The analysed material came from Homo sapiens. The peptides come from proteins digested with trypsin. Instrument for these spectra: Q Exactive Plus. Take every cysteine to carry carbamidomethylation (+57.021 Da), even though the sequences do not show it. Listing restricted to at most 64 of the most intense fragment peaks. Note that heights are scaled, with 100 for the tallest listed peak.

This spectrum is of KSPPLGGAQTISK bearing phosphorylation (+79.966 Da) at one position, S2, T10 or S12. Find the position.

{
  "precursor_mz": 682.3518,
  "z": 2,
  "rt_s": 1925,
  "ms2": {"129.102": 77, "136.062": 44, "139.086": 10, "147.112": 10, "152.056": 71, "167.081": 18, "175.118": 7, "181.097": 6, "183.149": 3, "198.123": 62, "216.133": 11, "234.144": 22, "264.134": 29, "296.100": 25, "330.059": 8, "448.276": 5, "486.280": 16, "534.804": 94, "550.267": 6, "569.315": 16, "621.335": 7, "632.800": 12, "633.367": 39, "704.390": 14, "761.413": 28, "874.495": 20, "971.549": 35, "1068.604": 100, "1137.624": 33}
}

The modification must be on S2, not on T10, to fit y11^2 at 534.804, y10 at 971.549 and y11 at 1068.604. Fits S2, not S12: y11^2 at 534.804, y10 at 971.549 and y11 at 1068.604. The modification lies on S2, hence KS(+79.97)PPLGGAQTISK.

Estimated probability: 99%
Peak annotations: 129.102 = y1-H2O, 147.112 = y1, 198.123 = b2-H3PO4, 216.133 = y2-H2O, 234.144 = y2, 296.100 = b2, 448.276 = y4, 486.280 = y10^2, 534.804 = y11^2, 569.315 = y12-H3PO4^2, 633.367 = precursor-H3PO4^2, 704.390 = y7, 761.413 = y8, 874.495 = y9, 971.549 = y10, 1068.604 = y11, 1137.624 = y12-H3PO4